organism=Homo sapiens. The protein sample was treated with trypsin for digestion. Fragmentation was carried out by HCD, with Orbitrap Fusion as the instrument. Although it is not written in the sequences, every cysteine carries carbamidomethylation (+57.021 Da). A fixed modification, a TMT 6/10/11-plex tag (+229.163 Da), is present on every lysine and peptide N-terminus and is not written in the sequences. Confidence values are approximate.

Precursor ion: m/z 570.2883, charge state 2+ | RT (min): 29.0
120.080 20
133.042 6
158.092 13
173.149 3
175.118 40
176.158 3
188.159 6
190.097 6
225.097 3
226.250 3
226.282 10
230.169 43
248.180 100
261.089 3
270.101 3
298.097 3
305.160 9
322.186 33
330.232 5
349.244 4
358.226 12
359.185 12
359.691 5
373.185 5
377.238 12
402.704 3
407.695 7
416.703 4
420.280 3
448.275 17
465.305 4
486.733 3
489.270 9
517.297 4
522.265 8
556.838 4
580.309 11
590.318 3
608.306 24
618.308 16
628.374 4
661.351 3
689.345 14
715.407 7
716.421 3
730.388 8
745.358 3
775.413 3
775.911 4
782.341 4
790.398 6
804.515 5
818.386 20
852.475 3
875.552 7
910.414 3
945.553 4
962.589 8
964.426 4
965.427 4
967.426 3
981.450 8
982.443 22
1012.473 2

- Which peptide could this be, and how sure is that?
  QMEAEFR
Assignment confidence: 0.99

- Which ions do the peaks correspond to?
  120.080 → imm F
158.092 → y1-NH3+
175.118 → y1+
230.169 → cleaved tag
305.160 → y2-NH3+
322.186 → y2+
330.232 → a1+
358.226 → b1+
489.270 → b2+
522.265 → y4+
590.318 → a3+
618.308 → b3+
661.351 → a4+
689.345 → b4+
782.341 → y6+
790.398 → a5+
818.386 → b5+